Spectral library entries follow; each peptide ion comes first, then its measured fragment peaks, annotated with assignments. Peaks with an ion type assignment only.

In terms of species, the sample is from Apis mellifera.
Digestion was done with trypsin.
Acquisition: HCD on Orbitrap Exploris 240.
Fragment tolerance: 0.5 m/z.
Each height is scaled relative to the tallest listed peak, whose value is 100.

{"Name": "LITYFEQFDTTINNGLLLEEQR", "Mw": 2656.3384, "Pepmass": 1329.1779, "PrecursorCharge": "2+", "msms": [[175.11, 45, "y1+"], [199.25, 78, "a2+"], [227.23, 81, "b2+"], [303.25, 100, "y2+"], [310.31, 87, "b3-H2O+"], [328.23, 67, "b3+"], [432.30, 90, "y3+"], [473.24, 30, "b4-H2O+"], [561.35, 69, "y4+"], [562.30, 28, "y4+ 13C"], [674.43, 81, "y5+"], [675.37, 40, "y5+ 13C"], [787.49, 64, "y6+"], [957.62, 47, "y8+"], [1185.67, 74, "y10+"], [1298.74, 31, "y11+"], [1399.80, 27, "y12+"], [1500.95, 44, "y13+"], [1615.91, 30, "y14+"]]}
How sure: confident, 99%

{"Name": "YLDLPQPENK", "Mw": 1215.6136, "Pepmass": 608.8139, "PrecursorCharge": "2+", "msms": [[129.17, 27, "y1-H2O+"], [147.21, 28, "y1+"], [243.23, 18, "y2-H2O+"], [249.21, 88, "a2+"], [261.17, 29, "y2+"], [277.20, 36, "b2+"], [299.23, 10, "y5-H2O++"], [392.24, 62, "b3+"], [393.20, 10, "b3+ 13C"], [470.32, 11, "y4-NH3+"], [487.34, 100, "y4+"], [488.34, 19, "y4+ 13C"], [598.32, 9, "y5-NH3+"], [712.43, 42, "y6+"], [825.47, 10, "y7+"], [940.51, 15, "y8+"]]}
How sure: confident, 99%

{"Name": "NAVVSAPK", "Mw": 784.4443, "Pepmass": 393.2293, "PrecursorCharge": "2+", "msms": [[129.23, 22, "y1-H2O+"], [147.17, 18, "y1+"], [158.20, 49, "a2+"], [169.17, 10, "b2-NH3+"], [186.14, 21, "b2+"], [226.23, 26, "y2-H2O+"], [244.21, 100, "y2+"], [251.16, 11, "y5++"], [267.19, 4, "b3-H2O+"], [268.21, 12, "b3-NH3+"], [285.29, 8, "b3+"], [315.26, 12, "y3+"], [402.32, 26, "y4+"], [403.24, 6, "y4+ 13C"], [483.30, 3, "y5-H2O+"], [501.35, 25, "y5+"], [502.33, 5, "y5+ 13C"], [600.45, 8, "y6+"], [601.55, 3, "y6+ 13C"]]}
How sure: confident, 99%

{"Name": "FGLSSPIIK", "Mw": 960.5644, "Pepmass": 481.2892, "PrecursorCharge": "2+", "msms": [[129.14, 42, "y1-H2O+"], [130.19, 55, "y1-NH3+"], [147.15, 63, "y1+"], [177.18, 67, "a2+"], [187.21, 32, "b2-H2O+"], [205.17, 88, "b2+"], [260.24, 74, "y2+"], [470.32, 100, "y4+"], [471.35, 30, "y4+ 13C"], [557.50, 38, "y5+"], [644.50, 78, "y6+"], [645.34, 27, "y6+ 13C"], [757.50, 26, "y7+"], [814.57, 60, "y8+"], [815.57, 36, "b8+"]]}
How sure: confident, 99%

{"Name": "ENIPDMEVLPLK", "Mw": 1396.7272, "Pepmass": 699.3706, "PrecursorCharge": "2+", "msms": [[129.18, 15, "y1-H2O+"], [147.20, 23, "y1+"], [216.14, 11, "a2+"], [226.18, 64, "b2-H2O+"], [244.16, 100, "b2+"], [260.25, 9, "y2+"], [339.25, 8, "b3-H2O+"], [357.31, 70, "y3+"], [358.25, 11, "y3+ 13C"], [470.36, 24, "y4+"], [471.22, 8, "y4+ 13C"], [473.23, 33, "y8++"], [569.32, 8, "b5+"], [829.55, 13, "y7+"], [944.55, 8, "y8+"], [1041.68, 36, "y9+"], [1042.72, 21, "y9+ 13C"]]}
How sure: confident, 99%